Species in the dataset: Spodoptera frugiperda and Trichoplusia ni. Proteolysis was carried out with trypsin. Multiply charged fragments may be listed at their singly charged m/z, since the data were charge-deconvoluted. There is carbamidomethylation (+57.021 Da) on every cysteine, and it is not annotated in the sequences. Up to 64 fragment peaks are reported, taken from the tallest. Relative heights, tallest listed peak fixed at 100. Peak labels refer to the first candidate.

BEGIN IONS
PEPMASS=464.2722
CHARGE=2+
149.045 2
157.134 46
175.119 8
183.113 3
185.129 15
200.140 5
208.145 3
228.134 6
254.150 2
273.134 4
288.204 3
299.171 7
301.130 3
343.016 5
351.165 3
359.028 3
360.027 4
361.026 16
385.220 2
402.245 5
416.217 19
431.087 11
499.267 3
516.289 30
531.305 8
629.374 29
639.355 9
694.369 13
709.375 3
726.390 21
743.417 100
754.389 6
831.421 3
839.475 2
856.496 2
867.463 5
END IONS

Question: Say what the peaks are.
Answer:
* 157.13 = a2
* 175.12 = y1
* 185.13 = b2
* 200.14 = internal LN-CO
* 228.13 = internal LN
* 288.20 = y2
* 299.17 = b3
* 385.22 = y3-NH3
* 402.25 = y3
* 499.27 = y4-NH3
* 516.29 = y4
* 629.37 = y5
* 726.39 = y6-NH3
* 743.42 = y6
* 839.48 = y7-NH3
* 856.50 = y7

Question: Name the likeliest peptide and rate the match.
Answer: ALNLNNLR (almost certain)

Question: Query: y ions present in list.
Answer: y1, y2, y3, y4, y5, y6 and y7.

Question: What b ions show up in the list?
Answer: b2 and b3.

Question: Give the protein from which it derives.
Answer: ADP-ribosylation factor (LOC118271968, A0A2H1VE15, Spodoptera frugiperda), residues 142 to 149.

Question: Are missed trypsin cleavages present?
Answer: Count: 0.